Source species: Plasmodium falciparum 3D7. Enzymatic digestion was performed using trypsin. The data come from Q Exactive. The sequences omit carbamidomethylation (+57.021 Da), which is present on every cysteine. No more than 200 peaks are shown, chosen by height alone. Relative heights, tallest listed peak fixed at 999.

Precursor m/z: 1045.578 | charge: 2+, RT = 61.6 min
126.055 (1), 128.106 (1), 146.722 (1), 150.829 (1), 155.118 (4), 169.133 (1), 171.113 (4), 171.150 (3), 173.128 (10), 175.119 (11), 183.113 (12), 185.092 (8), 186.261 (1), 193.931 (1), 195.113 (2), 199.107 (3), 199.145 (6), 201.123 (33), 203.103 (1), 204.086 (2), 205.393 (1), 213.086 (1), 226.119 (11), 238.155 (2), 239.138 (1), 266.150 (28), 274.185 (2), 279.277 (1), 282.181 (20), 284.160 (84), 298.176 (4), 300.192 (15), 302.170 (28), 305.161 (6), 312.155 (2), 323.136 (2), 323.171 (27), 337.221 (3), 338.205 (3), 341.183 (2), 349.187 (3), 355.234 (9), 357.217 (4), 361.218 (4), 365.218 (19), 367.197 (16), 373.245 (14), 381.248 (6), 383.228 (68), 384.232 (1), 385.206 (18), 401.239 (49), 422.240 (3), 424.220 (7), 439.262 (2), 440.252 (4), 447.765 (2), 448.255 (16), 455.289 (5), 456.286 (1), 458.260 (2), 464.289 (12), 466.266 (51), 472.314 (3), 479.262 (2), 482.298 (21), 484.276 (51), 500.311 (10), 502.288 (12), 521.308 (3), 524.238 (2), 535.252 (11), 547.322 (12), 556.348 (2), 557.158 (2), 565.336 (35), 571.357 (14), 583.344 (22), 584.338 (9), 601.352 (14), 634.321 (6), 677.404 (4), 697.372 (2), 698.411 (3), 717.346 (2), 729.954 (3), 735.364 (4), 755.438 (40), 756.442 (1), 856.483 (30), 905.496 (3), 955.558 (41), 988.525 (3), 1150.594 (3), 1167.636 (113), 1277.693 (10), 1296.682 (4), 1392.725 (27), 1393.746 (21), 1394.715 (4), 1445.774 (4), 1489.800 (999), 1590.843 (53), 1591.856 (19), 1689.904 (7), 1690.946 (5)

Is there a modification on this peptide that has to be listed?
No reportable modification.

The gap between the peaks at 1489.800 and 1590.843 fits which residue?
With a residue mass of 101.048, threonine (T) matches the gap of 101.043.

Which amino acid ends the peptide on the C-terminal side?
Arginine, R.

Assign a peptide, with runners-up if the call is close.
VTTVVTPPQPDVTPSPLSVR - 99%

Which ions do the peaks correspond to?
m/z 171.113: int. TP-CO
m/z 171.150: int. VV-CO
m/z 173.128: a2
m/z 175.119: y1
m/z 183.113: b2-H2O
m/z 185.092: int. PS
m/z 195.113: int. PP
m/z 199.107: int. TP
m/z 199.145: int. VV
m/z 201.123: b2
m/z 203.103: int. TT
m/z 213.086: int. PD
m/z 226.119: int. PQ
m/z 274.185: y2
m/z 282.181: int. TVV-H2O
m/z 284.160: b3-H2O
m/z 298.176: int. VTP
m/z 300.192: int. TVV
m/z 302.170: b3
m/z 312.155: int. PDV
m/z 323.171: int. PPQ
m/z 361.218: y3
m/z 373.245: a4
m/z 383.228: b4-H2O
m/z 384.232: b4-H2O iso1
m/z 385.206: int. VTPS
m/z 401.239: b4
m/z 424.220: int. TPPQ
m/z 456.286: y4-H2O
m/z 472.314: a5
m/z 482.298: b5-H2O
m/z 500.311: b5
m/z 535.252: int. PPQPD
m/z 571.357: y5
m/z 583.344: b6-H2O
m/z 601.352: b6
m/z 634.321: int. PPQPDV
m/z 698.411: b7
m/z 755.438: y7
m/z 756.442: y7 iso1
m/z 856.483: y8
m/z 905.496: b9-H2O
m/z 955.558: y9
m/z 1150.594: y11-NH3
m/z 1167.636: y11
m/z 1277.693: y12-H2O
m/z 1489.800: y14
m/z 1590.843: y15
m/z 1591.856: y15 iso1
m/z 1689.904: y16